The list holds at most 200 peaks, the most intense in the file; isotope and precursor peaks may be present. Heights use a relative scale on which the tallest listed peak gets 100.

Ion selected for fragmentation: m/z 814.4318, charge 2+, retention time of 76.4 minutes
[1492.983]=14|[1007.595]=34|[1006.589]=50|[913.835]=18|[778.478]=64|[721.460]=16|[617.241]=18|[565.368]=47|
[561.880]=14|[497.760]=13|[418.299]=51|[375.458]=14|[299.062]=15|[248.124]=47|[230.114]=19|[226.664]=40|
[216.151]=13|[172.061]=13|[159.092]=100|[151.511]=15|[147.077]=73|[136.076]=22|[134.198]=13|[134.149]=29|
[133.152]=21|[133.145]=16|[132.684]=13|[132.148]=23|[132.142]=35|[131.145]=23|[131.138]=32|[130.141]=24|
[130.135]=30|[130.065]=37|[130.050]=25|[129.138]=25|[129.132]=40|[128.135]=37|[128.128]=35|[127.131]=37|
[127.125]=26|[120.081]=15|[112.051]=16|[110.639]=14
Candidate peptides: {"(+304.21)-LFVGGLDWSTTQ": 0.99}
Mass error: -5.4 ppm
Matched intensity: 74%
Bonds covered: 7 of 11
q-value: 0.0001
Peptide ends: one end was not made by the enzyme
Order not fixed by the main ion series: V3-G4, L6-D7, W8-T10
Peak annotations: imm. F at 120.08 | reporter ion at 127.13 | reporter ion at 127.13 | reporter ion at 128.13 | reporter ion at 128.14 | reporter ion at 129.13 | reporter ion at 129.14 | reporter ion at 130.14 | reporter ion at 130.14 | reporter ion at 131.14 | reporter ion at 131.15 | reporter ion at 132.14 | reporter ion at 132.15 | reporter ion at 133.15 | reporter ion at 133.15 | reporter ion at 134.15 | y1 at 147.08 | imm. W at 159.09 | y2-H2O at 230.11 | y2 at 248.12 | b1 at 418.30 | b2 at 565.37 | b4 at 721.46 | b5 at 778.48 | b7 at 1006.59 | b7 M+1 at 1007.60

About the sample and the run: Material from Homo sapiens was analysed. Conditions of this sample: strain: LNCaP; material: nuclear lysate. Enzyme: trypsin. Spectra were recorded on Orbitrap Exploris 480 using HCD fragmentation.